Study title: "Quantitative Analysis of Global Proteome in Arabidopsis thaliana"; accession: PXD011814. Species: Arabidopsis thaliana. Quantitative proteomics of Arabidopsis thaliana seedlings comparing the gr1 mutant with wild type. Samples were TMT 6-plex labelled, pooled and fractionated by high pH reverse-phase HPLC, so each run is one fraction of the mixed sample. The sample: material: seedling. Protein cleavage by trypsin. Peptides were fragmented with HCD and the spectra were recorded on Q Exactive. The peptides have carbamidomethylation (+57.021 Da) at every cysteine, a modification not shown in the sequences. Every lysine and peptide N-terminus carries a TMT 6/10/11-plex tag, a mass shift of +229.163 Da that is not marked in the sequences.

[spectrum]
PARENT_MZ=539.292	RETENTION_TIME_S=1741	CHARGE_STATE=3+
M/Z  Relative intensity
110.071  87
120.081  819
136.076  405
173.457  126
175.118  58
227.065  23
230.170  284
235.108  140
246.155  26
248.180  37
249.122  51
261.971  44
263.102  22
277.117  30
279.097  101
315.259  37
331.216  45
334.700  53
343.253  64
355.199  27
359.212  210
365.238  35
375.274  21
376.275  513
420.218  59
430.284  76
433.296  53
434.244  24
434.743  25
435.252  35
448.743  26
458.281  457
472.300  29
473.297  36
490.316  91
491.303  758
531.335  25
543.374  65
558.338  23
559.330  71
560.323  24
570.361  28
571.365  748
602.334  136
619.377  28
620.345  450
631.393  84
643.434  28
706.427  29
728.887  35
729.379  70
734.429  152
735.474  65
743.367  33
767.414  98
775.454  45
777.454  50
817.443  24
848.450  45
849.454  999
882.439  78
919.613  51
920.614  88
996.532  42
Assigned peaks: 376.275 -> y1 | 491.303 -> y2 | 246.155 -> y2++ | 620.345 -> y3 | 767.414 -> y4 | 882.439 -> y5 | 359.212 -> b1 | 458.281 -> b2 | 571.365 -> b3 | 734.429 -> b4 | 849.454 -> b5 | 996.532 -> b6 | 473.297 -> y2-H2O | 602.334 -> y3-H2O | 331.216 -> a1 | 430.284 -> a2 | 543.374 -> a3 | 235.108 -> internal-DF-CO | 249.122 -> internal-FE-CO | 263.102 -> internal-DF | 277.117 -> internal-FE | 279.097 -> internal-YD | 120.081 -> immonium F | 136.076 -> immonium Y | 230.170 -> cleaved tag
Best candidate: EVLYDFEDK
Match confidence: 0.99
Competing matches: nothing close
Mods: only the fixed ones; Molecular formula: C69[13C]8H116N12[15N]2O23; Matched intensity: 79%; Bonds covered: 8 of 8; Neutral mass: 1614.854 Da